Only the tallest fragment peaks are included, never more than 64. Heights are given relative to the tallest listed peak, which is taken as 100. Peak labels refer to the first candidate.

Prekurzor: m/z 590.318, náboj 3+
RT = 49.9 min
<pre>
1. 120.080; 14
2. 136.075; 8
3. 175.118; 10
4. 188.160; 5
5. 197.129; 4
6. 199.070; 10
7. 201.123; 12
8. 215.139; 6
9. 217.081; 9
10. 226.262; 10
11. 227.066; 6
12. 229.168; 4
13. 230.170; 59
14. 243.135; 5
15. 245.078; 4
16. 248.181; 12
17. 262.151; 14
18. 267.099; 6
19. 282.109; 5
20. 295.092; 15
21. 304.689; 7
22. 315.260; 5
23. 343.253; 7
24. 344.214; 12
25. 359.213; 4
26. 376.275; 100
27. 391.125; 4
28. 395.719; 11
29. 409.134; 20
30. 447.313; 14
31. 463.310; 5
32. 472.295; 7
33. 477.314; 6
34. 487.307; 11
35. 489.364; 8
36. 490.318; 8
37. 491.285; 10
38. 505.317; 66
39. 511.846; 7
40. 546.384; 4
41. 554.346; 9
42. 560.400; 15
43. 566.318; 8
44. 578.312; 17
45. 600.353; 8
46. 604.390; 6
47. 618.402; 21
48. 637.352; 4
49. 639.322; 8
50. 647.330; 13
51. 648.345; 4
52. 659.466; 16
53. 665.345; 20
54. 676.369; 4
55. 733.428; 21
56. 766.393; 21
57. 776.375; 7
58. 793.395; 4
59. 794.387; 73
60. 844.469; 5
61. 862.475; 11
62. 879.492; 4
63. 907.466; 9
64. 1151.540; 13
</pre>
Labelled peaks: 120.080 = imm F, 199.070 = internal SE-18, 215.139 = internal EI-28, 217.081 = internal SE, 227.066 = internal ED-18, 230.170 = intact tag, 243.135 = internal EI, 245.078 = internal ED, 344.214 = b1, 376.275 = y1, 487.307 = y2-18, 491.285 = b2, 505.317 = y2, 578.312 = b3, 618.402 = y3, 637.352 = a4, 647.330 = b4-18, 665.345 = b4, 733.428 = y4, 766.393 = a5, 776.375 = b5-18, 794.387 = b5, 862.475 = y5, 907.466 = b6, 1151.540 = b8
ID: [TMT6plex]-NFSSEIEDLEK[TMT6plex] 0.99
PTMs: a TMT 6/10/11-plex tag on the N-terminus and a TMT 6/10/11-plex tag on K11; Explained intensity: 64%; Backbone bonds with an ion: 10 of 10; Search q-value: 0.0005; From protein: Mesoderm induction early response protein 3 (MIER3, Q7Z3K6); Position in protein: 50-60; Species: Homo sapiens; Order not fixed by the main ion series: none

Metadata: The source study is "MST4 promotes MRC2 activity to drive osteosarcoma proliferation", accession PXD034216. Taxonomy: Homo sapiens. Sample details: strain: SaOS-2; material: osteosarcoma cells; tmt mix: MST4 overexpression and empty vector control, three replicates each. Proteins were subjected to digestion with trypsin. Instrument = Orbitrap Fusion; fragmentation = HCD.